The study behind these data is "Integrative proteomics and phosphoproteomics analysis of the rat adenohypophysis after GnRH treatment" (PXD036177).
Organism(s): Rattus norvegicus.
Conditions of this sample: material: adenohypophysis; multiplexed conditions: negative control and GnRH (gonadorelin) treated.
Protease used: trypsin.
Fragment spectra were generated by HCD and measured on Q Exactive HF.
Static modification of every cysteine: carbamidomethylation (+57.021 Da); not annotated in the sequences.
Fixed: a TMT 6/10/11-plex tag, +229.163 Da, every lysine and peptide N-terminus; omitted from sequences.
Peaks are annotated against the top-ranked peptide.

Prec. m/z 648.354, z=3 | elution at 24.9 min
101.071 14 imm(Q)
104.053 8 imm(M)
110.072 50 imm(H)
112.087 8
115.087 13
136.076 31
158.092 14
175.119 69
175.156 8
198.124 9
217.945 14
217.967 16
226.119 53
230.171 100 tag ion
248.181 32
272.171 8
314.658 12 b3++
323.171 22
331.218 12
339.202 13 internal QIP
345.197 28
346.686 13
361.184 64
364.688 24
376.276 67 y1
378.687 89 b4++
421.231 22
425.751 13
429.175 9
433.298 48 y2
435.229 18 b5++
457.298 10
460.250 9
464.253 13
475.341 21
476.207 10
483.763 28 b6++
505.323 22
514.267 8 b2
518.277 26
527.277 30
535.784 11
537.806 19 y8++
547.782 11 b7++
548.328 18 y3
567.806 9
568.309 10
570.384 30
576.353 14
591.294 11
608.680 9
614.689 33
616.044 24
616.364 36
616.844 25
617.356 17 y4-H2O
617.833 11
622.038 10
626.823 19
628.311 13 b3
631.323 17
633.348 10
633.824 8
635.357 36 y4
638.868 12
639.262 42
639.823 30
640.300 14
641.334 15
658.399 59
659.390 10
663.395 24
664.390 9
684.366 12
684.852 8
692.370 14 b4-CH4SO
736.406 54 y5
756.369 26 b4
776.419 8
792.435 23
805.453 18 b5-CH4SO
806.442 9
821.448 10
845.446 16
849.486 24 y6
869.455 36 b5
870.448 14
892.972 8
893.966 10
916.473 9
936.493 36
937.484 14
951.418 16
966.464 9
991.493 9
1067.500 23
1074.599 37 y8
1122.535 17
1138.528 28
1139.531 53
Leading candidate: M[Oxidation]HNQIPQITSDGK (prob. 0.99)
Molecular formula: C77[13C]8H141N21[15N]2O26S
Calculated mass: 1942.0348 Da
Intensity explained: 35%
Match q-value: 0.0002
Species: Rattus norvegicus
Observed mass: 1942.040 Da
Order not fixed by the main ion series: M1-H2